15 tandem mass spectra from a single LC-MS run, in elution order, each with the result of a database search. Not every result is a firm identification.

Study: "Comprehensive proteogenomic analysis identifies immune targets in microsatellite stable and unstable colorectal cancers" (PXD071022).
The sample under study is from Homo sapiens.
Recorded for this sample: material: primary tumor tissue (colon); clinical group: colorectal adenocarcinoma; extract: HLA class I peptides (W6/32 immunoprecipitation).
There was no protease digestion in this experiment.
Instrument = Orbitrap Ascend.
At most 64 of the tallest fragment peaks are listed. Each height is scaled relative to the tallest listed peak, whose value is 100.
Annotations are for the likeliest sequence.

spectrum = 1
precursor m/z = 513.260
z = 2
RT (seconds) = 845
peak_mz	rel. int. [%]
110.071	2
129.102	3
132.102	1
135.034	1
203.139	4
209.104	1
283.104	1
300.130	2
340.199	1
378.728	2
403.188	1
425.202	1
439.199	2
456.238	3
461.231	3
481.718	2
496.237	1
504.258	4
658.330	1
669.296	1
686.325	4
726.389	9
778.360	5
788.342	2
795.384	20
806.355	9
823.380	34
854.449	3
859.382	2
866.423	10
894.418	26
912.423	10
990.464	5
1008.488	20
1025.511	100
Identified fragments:
* 132.10 = y(1)
* 203.14 = y(2)
* 340.20 = y(3)
* 726.39 = y(6)
* 854.45 = y(7)
* 456.24 = y(8)++
* 300.13 = b(3)
* 686.33 = b(6)
* 823.38 = b(7)
* 894.42 = b(8)
* 283.10 = b(3)-NH3
* 669.30 = b(6)-NH3
* 806.36 = b(7)-NH3
* 403.19 = b(7)-H2O++
* 439.20 = b(8)-NH3++
* 658.33 = a(6)
* 795.38 = a(7)
* 866.42 = a(8)
* 504.26 = p-H2O++
* 1025.51 = p
* 110.07 = immonium H
Candidates, best first:
  NGQTREHAL | very high, 99%

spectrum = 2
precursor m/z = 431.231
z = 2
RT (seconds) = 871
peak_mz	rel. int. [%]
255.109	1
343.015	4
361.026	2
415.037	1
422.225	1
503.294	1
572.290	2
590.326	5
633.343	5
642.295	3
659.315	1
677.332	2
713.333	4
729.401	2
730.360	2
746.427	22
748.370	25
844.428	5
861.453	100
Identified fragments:
* 503.29 = y(5)
* 590.33 = y(6)
* 746.43 = y(7)
* 572.29 = b(5)
* 730.36 = b(7)
* 729.40 = y(7)-NH3
* 255.11 = b(2)-NH3
* 642.30 = b(6)-NH3
* 713.33 = b(7)-NH3
* 422.23 = p-H2O++
* 861.45 = p
Candidates, best first:
  DRSGRSAL | very high, 99%
Protein match: Serine/threonine-protein phosphatase 6 regulatory ankyrin repeat subunit C (ANKRD52, Q8NB46)
Species: Homo sapiens

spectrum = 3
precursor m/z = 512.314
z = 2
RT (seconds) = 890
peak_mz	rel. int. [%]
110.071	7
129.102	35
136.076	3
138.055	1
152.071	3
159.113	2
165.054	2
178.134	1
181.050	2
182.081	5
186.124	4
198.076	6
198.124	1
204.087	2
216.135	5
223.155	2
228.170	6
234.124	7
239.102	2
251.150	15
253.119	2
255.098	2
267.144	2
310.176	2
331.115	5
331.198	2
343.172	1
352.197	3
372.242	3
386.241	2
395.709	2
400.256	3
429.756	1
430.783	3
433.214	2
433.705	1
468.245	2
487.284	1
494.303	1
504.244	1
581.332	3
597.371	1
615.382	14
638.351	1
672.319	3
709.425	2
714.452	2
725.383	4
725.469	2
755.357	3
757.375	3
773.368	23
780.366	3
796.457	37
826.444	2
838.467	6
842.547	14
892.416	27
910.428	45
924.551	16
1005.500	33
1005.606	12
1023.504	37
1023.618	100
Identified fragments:
* 182.08 = y(1)
* 310.18 = y(2)
* 468.25 = y(4)
* 581.33 = y(5)
* 709.43 = y(6)
* 796.46 = y(7)
* 924.55 = y(8)
* 228.17 = b(2)
* 714.45 = b(7)
* 842.55 = b(8)
* 1023.62 = p
* 136.08 = immonium Y
Candidates, best first:
  VKSKIASKY | very high, 99%
Protein match: Exocyst complex component 5 (EXOC5, O00471)
Species: Homo sapiens

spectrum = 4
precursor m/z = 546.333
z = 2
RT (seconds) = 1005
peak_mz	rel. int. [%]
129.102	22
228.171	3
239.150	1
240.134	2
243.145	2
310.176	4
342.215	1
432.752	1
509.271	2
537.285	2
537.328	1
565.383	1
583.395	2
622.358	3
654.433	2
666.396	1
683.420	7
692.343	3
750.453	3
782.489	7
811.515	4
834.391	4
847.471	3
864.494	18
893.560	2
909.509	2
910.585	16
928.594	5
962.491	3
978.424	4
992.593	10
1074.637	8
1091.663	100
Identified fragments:
* 310.18 = y(2)
* 509.27 = y(4)
* 622.36 = y(5)
* 750.45 = y(6)
* 864.49 = y(7)
* 432.75 = y(7)++
* 992.59 = y(8)
* 228.17 = b(2)
* 342.22 = b(3)
* 583.40 = b(5)
* 654.43 = b(6)
* 782.49 = b(7)
* 910.59 = b(8)
* 847.47 = y(7)-NH3
* 565.38 = b(5)-H2O
* 893.56 = b(8)-NH3
* 537.33 = p-H2O++
* 1091.66 = p
Candidates, best first:
  VKNKLAQKY | very high, 99%
Protein match: Calponin-1 (CNN1, P51911)
Species: Homo sapiens

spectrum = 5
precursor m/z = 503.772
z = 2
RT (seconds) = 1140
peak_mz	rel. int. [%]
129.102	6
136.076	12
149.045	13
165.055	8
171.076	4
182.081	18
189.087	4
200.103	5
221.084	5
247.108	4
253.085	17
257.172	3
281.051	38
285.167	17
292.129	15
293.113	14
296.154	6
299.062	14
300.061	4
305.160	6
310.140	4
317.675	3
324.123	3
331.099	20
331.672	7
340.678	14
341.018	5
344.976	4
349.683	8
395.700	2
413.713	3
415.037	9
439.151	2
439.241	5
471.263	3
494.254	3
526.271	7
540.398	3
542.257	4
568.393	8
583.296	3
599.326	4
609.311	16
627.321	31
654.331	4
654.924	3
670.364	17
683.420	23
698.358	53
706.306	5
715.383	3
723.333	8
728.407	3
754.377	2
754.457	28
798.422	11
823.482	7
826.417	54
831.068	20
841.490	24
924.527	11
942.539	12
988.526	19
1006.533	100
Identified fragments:
* 253.09 = y(2)
* 324.12 = y(3)
* 439.15 = y(4)
* 568.39 = b(5)
* 683.42 = b(6)
* 754.46 = b(7)
* 841.49 = b(8)
* 189.09 = y(2)-CH4SO
* 823.48 = b(8)-H2O
* 540.40 = a(5)
* 1006.53 = p
Candidates, best first:
  RKVAIDASM[+15.9949] | high, 90%
Protein match: Flap endonuclease 1 (FEN1, P39748)
Species: Homo sapiens
Probable co-eluting peptide: RQPGSTAQY [z=2] - y(1) 182.08, b(2) 285.17, y(2) 310.14, b(4) 439.24, b(5) 526.27, b(6) 627.32, b(7) 698.36, y(7) 723.33, b(8) 826.42

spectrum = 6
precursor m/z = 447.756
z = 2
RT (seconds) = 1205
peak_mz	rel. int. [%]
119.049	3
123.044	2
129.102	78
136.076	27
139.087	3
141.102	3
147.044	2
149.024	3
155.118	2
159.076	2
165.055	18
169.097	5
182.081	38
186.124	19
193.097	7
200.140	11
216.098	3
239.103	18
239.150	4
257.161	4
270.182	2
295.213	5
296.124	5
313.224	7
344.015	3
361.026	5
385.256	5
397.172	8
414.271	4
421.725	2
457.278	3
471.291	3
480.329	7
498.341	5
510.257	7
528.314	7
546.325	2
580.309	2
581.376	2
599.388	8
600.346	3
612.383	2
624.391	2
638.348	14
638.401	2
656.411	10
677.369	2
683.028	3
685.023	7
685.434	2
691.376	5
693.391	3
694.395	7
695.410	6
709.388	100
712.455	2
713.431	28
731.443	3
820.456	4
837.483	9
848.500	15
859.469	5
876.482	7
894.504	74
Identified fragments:
* 182.08 = y(1)
* 239.10 = y(2)
* 296.12 = y(3)
* 397.17 = y(4)
* 510.26 = y(5)
* 638.35 = y(6)
* 709.39 = y(7)
* 837.48 = y(8)
* 186.12 = b(2)
* 257.16 = b(3)
* 385.26 = b(4)
* 498.34 = b(5)
* 599.39 = b(6)
* 656.41 = b(7)
* 713.43 = b(8)
* 691.38 = y(7)-H2O
* 820.46 = y(8)-NH3
* 169.10 = b(2)-NH3
* 239.15 = b(3)-H2O
* 480.33 = b(5)-H2O
* 581.38 = b(6)-H2O
* 638.40 = b(7)-H2O
* 685.43 = a(8)
* 894.50 = p
* 159.08 = internal TG
* 200.14 = internal KA
* 216.10 = internal TGG
* 313.22 = internal AKI
* 414.27 = internal AKIT
* 136.08 = immonium Y
Candidates, best first:
  GKAKITGGY | very high, 99%
Protein match: ADP-ribose glycohydrolase MACROD1 (MACROD1, Q9BQ69)
Species: Homo sapiens

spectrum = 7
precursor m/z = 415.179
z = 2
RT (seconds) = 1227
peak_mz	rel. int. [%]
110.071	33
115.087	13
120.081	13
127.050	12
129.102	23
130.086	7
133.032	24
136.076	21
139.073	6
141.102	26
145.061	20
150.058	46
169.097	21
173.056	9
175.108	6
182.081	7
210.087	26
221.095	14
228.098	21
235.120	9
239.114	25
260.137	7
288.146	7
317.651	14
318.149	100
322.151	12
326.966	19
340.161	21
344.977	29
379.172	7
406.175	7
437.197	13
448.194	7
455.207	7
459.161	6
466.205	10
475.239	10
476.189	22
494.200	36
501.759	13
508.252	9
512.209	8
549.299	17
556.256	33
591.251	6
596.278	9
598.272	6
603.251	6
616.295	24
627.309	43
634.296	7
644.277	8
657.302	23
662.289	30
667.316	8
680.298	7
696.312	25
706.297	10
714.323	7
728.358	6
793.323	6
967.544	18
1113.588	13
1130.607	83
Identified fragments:
* 150.06 = y(1)
* 221.10 = y(2)
* 318.15 = y(3)
* 455.21 = y(4)
* 556.26 = y(5)
* 657.30 = y(6)
* 714.32 = y(7)
* 173.06 = b(2)
* 512.21 = b(5)
* 680.30 = b(7)
* 437.20 = y(4)-H2O
* 696.31 = y(7)-H2O
* 494.20 = b(5)-H2O
* 591.25 = b(6)-H2O
* 662.29 = b(7)-H2O
* 145.06 = a(2)
* 406.18 = p-H2O++
* 322.15 = internal TTH-H2O
* 340.16 = internal TTH
* 110.07 = immonium H
Candidates, best first:
  DGTTHPAM | very high, 99%
Protein match: Cocaine esterase (CES2, O00748)
Species: Homo sapiens

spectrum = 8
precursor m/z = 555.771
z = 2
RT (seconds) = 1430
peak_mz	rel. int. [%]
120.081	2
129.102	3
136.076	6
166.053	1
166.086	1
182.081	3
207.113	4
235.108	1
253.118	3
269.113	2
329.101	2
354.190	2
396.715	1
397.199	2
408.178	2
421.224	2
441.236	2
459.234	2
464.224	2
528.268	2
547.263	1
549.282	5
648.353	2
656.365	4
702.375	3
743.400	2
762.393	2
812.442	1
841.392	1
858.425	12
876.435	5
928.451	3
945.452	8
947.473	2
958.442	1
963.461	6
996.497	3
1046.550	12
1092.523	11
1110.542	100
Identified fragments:
* 166.09 = y(1)
* 253.12 = y(2)
* 441.24 = b(3)
* 528.27 = b(4)
* 656.37 = b(5)
* 743.40 = b(6)
* 858.43 = b(7)
* 945.45 = b(8)
* 235.11 = y(2)-H2O
* 841.39 = b(7)-NH3
* 464.22 = b(8)-H2O++
* 547.26 = p-NH3++
* 120.08 = immonium F
Candidates, best first:
  RHFSKSDSF | very high, 99%
Protein match: Histone-lysine N-methyltransferase KMT5B (KMT5B, Q4FZB7)
Species: Homo sapiens

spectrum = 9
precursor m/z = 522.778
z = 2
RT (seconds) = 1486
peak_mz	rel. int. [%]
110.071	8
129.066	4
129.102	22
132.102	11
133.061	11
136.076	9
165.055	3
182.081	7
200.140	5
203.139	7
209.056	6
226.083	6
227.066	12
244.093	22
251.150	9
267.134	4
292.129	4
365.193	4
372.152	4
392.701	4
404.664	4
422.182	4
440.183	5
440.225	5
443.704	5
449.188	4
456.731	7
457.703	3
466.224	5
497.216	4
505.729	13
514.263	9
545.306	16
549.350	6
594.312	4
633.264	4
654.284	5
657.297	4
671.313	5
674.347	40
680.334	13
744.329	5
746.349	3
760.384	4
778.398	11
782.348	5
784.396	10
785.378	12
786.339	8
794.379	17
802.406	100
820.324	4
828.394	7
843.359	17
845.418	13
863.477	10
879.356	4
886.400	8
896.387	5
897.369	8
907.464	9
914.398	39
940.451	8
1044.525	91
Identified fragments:
* 182.08 = y(1)
* 633.26 = y(5)
* 746.35 = y(6)
* 845.42 = y(7)
* 200.14 = b(2)
* 549.35 = b(5)
* 863.48 = b(8)
* 292.13 = y(2)-H2O
* 828.39 = y(7)-NH3
* 514.26 = p-NH3++
* 110.07 = immonium H
* 136.08 = immonium Y
Candidates, best first:
  AKVLHGEQY | high, 90%
Protein match: Peroxisomal multifunctional enzyme type 2 (HSD17B4, P51659)
Species: Homo sapiens
Probable co-eluting peptide: DQQEREGAL [z=2] - y(1) 132.10, y(2) 203.14, b(2) 244.09, b(3) 372.15, y(5) 545.31, b(5) 657.30, y(6) 674.35, b(6) 786.34, y(7) 802.41, b(7) 843.36, b(8) 914.40

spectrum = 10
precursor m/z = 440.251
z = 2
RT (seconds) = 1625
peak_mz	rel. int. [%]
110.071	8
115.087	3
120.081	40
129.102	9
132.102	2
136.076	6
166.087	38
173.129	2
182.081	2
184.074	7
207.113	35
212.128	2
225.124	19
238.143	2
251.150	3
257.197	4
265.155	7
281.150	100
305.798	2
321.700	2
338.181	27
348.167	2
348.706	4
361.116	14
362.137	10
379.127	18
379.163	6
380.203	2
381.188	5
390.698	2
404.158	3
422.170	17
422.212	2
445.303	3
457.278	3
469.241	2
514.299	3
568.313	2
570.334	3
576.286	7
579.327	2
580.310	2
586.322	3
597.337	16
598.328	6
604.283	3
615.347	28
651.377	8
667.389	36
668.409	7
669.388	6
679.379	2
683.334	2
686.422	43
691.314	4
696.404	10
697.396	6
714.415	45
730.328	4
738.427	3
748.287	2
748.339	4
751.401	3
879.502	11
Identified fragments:
* 166.09 = y(1)
* 265.16 = y(2)
* 751.40 = y(7)
* 257.20 = b(2)
* 457.28 = b(4)
* 514.30 = b(5)
* 615.35 = b(6)
* 714.42 = b(7)
* 597.34 = b(6)-H2O
* 696.40 = b(7)-H2O
* 348.71 = b(7)-H2O++
* 686.42 = a(7)
* 120.08 = immonium F
Candidates, best first:
  KKAEGTVF | very high, 99%
Protein match: Active regulator of SIRT1 (RPS19BP1, Q86WX3)
Species: Homo sapiens

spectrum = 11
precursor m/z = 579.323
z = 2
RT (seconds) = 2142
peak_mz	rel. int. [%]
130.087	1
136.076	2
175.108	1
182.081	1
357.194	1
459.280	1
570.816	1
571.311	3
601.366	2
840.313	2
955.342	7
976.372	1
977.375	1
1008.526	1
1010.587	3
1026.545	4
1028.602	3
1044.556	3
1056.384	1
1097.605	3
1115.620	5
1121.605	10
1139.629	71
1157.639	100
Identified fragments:
* 601.37 = y(5)
* 1028.60 = y(8)
* 357.19 = b(5)++
* 1026.55 = b(8)
* 1010.59 = y(8)-H2O
* 1008.53 = b(8)-H2O
* 570.82 = p-NH3++
* 1157.64 = p
Candidates, best first:
  ERRDRELAL | high, 90%
Protein match: Unconventional myosin-VI (MYO6, Q9UM54)
Species: Homo sapiens

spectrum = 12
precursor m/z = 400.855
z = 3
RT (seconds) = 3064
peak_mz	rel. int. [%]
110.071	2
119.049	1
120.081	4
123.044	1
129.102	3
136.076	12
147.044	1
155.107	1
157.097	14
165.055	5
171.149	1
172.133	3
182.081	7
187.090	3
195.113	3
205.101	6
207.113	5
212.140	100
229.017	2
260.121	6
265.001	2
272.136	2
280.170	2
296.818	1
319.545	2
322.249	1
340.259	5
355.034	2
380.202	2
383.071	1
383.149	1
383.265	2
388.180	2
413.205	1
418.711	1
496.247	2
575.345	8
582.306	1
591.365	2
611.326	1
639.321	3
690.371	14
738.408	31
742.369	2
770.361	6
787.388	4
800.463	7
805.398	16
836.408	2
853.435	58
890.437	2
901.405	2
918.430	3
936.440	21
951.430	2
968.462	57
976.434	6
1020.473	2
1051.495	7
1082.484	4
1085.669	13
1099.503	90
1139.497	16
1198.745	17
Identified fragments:
* 182.08 = y(1)
* 582.31 = y(4)
* 738.41 = y(5)
* 853.44 = y(6)
* 968.46 = y(7)
* 1099.50 = y(8)
* 388.18 = b(6)++
* 836.41 = y(6)-NH3
* 418.71 = y(6)-NH3++
* 951.43 = y(7)-NH3
* 1082.48 = y(8)-NH3
* 205.10 = a(2)
* 272.14 = internal DR
* 136.08 = immonium Y
Candidates, best first:
  TMDDRRLMY | very high, 99%
Protein match: Arf-GAP with dual PH domain-containing protein 1 (ADAP1, O75689)
Species: Homo sapiens

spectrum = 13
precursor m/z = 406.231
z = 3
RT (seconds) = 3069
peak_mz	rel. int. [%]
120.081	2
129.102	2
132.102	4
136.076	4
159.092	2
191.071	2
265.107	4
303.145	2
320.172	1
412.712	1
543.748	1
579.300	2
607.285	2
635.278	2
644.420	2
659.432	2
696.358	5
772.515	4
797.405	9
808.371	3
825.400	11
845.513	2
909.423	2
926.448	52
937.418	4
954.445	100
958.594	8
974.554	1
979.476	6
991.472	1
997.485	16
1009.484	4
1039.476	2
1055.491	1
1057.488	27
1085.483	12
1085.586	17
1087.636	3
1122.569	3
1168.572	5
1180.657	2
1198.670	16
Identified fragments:
* 132.10 = y(1)
* 644.42 = y(5)
* 772.52 = y(6)
* 958.59 = y(7)
* 1087.64 = y(8)
* 1085.59 = b(8)
* 159.09 = immonium W
Candidates, best first:
  EEWKRIRSL | moderate, 70%
  EEWKRLRSL | very low, 20%
The I/L forms fit the peaks equally well.

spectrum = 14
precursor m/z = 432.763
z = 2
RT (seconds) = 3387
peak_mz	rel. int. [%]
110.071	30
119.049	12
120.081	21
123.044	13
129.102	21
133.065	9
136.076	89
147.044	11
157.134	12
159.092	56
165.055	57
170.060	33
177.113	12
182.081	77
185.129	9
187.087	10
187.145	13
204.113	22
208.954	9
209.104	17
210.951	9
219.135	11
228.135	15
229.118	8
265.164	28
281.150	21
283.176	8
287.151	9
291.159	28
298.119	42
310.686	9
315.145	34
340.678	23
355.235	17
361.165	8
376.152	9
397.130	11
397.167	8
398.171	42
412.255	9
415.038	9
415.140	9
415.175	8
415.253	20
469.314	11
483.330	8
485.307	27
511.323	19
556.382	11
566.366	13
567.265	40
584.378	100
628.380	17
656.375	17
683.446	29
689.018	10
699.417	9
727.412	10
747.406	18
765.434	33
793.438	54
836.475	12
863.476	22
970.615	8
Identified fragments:
* 182.08 = y(1)
* 281.15 = y(2)
* 485.31 = b(5)
* 584.38 = b(6)
* 683.45 = b(7)
* 283.18 = b(3)-H2O
* 566.37 = b(6)-H2O
* 556.38 = a(6)
* 355.24 = internal ALAV
* 136.08 = immonium Y
Candidates, best first:
  TKALAVVY | moderate, 80%
  EKKVVVY | very low, 5%
More than one peptide fits the precursor and some of the fragments.

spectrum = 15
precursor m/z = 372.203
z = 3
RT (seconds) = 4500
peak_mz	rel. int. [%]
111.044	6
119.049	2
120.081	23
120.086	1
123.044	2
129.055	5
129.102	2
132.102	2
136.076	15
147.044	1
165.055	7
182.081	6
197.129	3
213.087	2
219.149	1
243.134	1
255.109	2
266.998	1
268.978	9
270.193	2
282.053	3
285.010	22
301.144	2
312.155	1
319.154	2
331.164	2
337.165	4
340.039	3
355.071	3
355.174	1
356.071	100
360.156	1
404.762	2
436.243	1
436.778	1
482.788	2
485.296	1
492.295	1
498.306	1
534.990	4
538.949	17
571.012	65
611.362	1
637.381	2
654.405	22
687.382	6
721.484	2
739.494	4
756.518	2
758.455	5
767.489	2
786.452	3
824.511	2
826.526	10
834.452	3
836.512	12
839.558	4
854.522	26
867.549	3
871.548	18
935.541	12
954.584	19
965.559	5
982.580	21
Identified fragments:
* 182.08 = y(1)
* 129.10 = b(2)++
* 687.38 = b(6)
* 786.45 = b(7)
* 758.46 = a(7)
* 120.08 = immonium F
* 136.08 = immonium Y
Candidates, best first:
  KKAPDFVFY | high, 90%